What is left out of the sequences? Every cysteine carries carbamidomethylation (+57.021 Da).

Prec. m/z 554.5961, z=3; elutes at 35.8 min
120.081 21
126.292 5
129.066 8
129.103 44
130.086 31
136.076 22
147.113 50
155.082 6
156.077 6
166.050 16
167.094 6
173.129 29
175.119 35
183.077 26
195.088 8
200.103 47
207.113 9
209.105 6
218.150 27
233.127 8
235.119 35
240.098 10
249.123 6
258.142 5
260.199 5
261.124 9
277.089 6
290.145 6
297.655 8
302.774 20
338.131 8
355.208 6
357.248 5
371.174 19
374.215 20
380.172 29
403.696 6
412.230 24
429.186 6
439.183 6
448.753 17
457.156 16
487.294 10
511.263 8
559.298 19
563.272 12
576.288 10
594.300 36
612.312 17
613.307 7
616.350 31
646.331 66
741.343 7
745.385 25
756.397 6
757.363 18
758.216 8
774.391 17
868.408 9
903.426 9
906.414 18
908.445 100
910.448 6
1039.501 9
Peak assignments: {"120.081": "imm F", "129.103": "y1-H2O+", "130.086": "y1-NH3+", "136.076": "imm Y", "147.113": "y1+", "167.094": "GH-CO internal", "195.088": "GH internal", "209.105": "HA internal", "218.150": "y2+", "233.127": "PY-CO internal", "235.119": "b2+", "261.124": "PY internal", "297.655": "b5-H2O++", "355.208": "y3+", "371.174": "b6-H2O++", "380.172": "b6++", "412.230": "y4+", "429.186": "SFGH internal", "511.263": "b4+", "559.298": "y5+", "594.300": "b5-H2O+", "612.312": "b5+", "646.331": "y6+", "741.343": "b6-H2O+", "757.363": "y7-NH3+", "774.391": "y7+", "903.426": "y8+"}
ID: HPYLTM[+15.9949]EQSFGHAK
Assignment confidence: very strong, 99%
Next best: nothing close
Chemical formula: C74H108N20O22S
Intensity explained: 49%
Backbone bonds with an ion: 11 of 13
Species: Drosophila melanogaster
Observed mass: 1660.766 Da
Further peaks fit a co-eluting peptide: AQYEEIAQR, 2+, precursor 554.27. Ions: y1+ 175.119, b2+ 200.103, y3+ 374.215, y4+ 487.294, y6+ 745.385, y7+ 908.445

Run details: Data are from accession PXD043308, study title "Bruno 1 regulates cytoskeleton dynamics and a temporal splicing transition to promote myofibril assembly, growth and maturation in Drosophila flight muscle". Sample species: Drosophila melanogaster. The study examines how the CELF family RNA-binding protein Bruno 1 (Bru1) controls myofibril assembly, growth and maturation and a developmental splicing transition in Drosophila indirect flight muscle. Whole-proteome label-free mass spectrometry compared control (w1118) and bru1 mutant (bru1M2) flight muscle at 72 h after puparium formation and in 1-day adults, with 4 biological replicates per genotype, alongside mRNA-Seq. Sample details: material: flight muscle. Proteins were proteolysed with trypsin. Fragmentation: HCD; instrument: Q Exactive HF.